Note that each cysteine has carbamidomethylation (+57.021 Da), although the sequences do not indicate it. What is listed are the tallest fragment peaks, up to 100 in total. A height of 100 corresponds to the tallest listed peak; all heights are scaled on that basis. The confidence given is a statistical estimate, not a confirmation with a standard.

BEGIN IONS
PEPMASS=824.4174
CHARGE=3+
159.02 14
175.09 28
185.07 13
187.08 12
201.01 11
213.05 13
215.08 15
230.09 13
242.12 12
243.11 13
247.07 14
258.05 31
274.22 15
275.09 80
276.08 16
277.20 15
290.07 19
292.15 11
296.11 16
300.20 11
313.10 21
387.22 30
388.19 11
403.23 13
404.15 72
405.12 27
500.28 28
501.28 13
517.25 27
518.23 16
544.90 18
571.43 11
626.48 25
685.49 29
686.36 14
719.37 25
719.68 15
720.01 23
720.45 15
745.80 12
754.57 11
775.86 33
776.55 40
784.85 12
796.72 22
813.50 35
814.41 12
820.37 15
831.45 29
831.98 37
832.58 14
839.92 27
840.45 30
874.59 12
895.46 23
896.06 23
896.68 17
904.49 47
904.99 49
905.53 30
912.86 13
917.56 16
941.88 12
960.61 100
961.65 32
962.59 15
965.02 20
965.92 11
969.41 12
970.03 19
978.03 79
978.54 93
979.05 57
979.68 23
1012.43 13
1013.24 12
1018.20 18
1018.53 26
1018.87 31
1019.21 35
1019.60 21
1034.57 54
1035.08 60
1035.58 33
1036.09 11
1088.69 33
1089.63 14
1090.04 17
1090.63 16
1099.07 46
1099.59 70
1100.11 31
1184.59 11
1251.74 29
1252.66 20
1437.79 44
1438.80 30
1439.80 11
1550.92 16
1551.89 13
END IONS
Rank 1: DCQFLEGSPAM[Oxidation]LPVQPAKLTPR (98%)
Formula: C108H175N29O33S2 | Precursor error: -1.8 ppm | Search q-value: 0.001 | Protein: Postmeiotic segregation increased 2-like protein 5 (PMS2P5, A8MQ11) | Residues: 85-106 | Neutral mass: 2470.230 Da | Stretches of unproven order: D1-C2, F4-L5, G7-P9, A10-P16, A17-P21
Fragment ions: 175.09: y1 | 685.49: y6 | 1437.79: y13 | 719.37: y13++ | 840.45: y16++ | 904.99: y17++ | 1099.07: y20++ | 404.15: b3 | 258.05: b2-H2O | 1034.57: y19++ or b9 | 405.12: b3 iso1 | 686.36: y6 iso1 | 1438.80: y13 iso1

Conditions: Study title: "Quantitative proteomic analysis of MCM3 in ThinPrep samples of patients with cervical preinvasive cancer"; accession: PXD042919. Source species: Homo sapiens. The sample: material: cervical cytology cells (ThinPrep liquid-based sample); method: Orbitrap Fusion, DDA. Cleavage enzyme: trypsin. The fragment scans are low resolution (about ±0.5 m/z).